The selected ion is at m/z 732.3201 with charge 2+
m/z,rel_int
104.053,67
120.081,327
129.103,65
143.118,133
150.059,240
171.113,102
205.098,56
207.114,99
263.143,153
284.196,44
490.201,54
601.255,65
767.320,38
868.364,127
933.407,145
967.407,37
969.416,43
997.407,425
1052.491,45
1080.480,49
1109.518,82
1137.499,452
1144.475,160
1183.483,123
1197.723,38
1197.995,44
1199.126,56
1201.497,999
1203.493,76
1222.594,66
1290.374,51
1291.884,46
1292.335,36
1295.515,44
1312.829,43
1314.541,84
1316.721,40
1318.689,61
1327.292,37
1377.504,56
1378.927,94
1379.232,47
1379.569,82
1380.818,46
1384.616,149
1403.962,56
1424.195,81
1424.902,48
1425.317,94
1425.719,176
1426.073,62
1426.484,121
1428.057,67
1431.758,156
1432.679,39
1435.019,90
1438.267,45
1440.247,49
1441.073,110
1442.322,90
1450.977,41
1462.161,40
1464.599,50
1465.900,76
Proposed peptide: SFDRM[Oxidation]GGTEFGLM, 99%
Monoisotopic mass: 1462.6221 Da
Error: +2.4 ppm
Share of listed intensity explained: 57%
Taxon: Caenorhabditis elegans
Neutral mass: 1462.626 Da
Residues the ladder does not order: S1-G7
Identified fragments:
- 104.053: imm M
- 120.081: imm F
- 143.118: int GL-CO
- 150.059: y_1
- 171.113: int GL
- 205.098: int FG
- 207.114: a_2
- 263.143: y_2
- 490.201: b_9-H2O^2+
- 601.255: b_11^2+
- 767.320: b_7
- 868.364: b_8
- 933.407: b_9-CH4SO
- 969.416: a_9
- 997.407: b_9
- 1080.480: b_10-CH4SO
- 1137.499: b_11-CH4SO
- 1144.475: b_10
- 1183.483: b_11-H2O
- 1201.497: b_11

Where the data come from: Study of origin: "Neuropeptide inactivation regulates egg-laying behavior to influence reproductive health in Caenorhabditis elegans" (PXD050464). The sample was obtained from Caenorhabditis elegans. Recorded for this sample: material: whole worms (adult hermaphrodites); time: day 2 adult; extract: acidified methanol, hexane delipidated, size-exclusion >700 Da, C18 desalted (endogenous peptides). Undigested sample; no protease applied. MS instrument: Q Exactive.